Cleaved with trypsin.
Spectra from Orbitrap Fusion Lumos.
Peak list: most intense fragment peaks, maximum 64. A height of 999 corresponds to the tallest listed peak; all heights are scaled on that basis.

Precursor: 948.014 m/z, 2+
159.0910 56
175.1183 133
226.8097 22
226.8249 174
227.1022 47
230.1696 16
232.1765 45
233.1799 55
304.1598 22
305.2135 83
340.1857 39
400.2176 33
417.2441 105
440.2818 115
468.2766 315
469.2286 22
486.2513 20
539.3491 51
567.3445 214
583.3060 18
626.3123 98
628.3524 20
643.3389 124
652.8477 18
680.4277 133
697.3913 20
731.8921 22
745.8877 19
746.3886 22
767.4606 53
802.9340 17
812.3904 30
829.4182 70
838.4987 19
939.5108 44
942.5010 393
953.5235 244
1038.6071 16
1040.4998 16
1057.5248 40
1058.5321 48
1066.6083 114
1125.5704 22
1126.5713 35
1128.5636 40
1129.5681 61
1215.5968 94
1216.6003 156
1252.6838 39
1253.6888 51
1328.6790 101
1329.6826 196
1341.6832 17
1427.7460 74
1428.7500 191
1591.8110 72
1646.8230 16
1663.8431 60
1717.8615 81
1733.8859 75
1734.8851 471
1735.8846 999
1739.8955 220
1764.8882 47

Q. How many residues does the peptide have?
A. Length: 13 residues.

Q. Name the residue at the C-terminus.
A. R = arginine.

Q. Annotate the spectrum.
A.
175.1183,y1+ +R
304.1598,y2+ +E
417.2441,y3+ +L
643.3389,y5+ +PE
829.4182,y6+ +W
942.5010,y7+ +I
1057.5248,y8+ +D
1128.5636,y9+ +A
1215.5968,y10+ +S
1328.6790,y11+ +L
1427.7460,y12+ +V
468.2766,b1+ +(tmtpro)-Y
567.3445,b2+ +V
680.4277,b3+ +L
767.4606,b4+ +S
838.4987,b5+ +A
953.5235,b6+ +D
1066.6083,b7+ +I
1252.6838,b8+ +W
400.2176,y3-NH3+
626.3123,y5-NH3+
812.3904,y6-NH3+
1040.4998,y8-NH3+
440.2818,a1+
539.3491,a2+
1038.6071,a7+
227.1022,PE internal
340.1857,PEL internal
469.2286,PELE internal
159.0910,imm. W
305.2135,cleaved tag
1058.5321,y8+ 13C
1253.6888,b8+ 13C

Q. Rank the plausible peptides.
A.
- (tmtpro)-YVLSADIWPELER - 0.99

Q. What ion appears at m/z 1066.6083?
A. The ion b7+ gives the peak at m/z 1066.6083; it corresponds to the first 7 residues (YVLSADI), charge 1+.